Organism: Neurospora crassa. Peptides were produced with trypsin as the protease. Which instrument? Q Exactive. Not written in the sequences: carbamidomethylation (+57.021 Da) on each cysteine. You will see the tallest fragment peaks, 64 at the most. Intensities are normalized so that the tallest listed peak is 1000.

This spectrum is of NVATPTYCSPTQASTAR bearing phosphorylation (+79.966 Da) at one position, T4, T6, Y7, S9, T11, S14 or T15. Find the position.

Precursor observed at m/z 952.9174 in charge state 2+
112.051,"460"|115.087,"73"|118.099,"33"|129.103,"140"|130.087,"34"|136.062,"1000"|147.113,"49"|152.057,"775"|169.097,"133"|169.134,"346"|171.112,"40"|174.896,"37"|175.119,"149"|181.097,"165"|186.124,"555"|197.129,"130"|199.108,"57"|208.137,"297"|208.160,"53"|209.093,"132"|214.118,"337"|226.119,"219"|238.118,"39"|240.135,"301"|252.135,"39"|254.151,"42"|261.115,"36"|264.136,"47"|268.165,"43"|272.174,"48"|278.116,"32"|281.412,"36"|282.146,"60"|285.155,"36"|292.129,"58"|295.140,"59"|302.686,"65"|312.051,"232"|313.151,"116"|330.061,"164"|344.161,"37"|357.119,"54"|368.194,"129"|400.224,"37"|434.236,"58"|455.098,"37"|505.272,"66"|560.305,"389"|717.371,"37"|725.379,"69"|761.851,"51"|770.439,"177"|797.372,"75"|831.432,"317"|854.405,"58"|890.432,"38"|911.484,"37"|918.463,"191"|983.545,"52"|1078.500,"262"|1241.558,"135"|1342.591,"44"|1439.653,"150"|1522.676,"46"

What is seen for y12 at 1342.591 and y13 at 1439.653 fits T4 and does not fit T6. A fit to y11 at 1241.558, y12 at 1342.591 and y13 at 1439.653 is obtained with T4 and not with Y7. Modification at T4 explains y9 at 918.463, y10 at 1078.500 and y13 at 1439.653; modification at S9 does not. The modification is located at T4, i.e. NVAT[Phospho]PTYCSPTQASTAR.

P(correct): 99%
Fragment assignments: 186.124 a2 | 214.118 b2 | 831.432 y8 | 1078.500 y10 | 918.463 y9 | 1439.653 y13 | 175.119 y1 | 1241.558 y11 | 368.194 b4-H3PO4 | 797.372 y15-H3PO4 2+ | 505.272 y5 | 434.236 y4 | 761.851 y14-H3PO4 2+ | 1342.591 y12 | 285.155 b3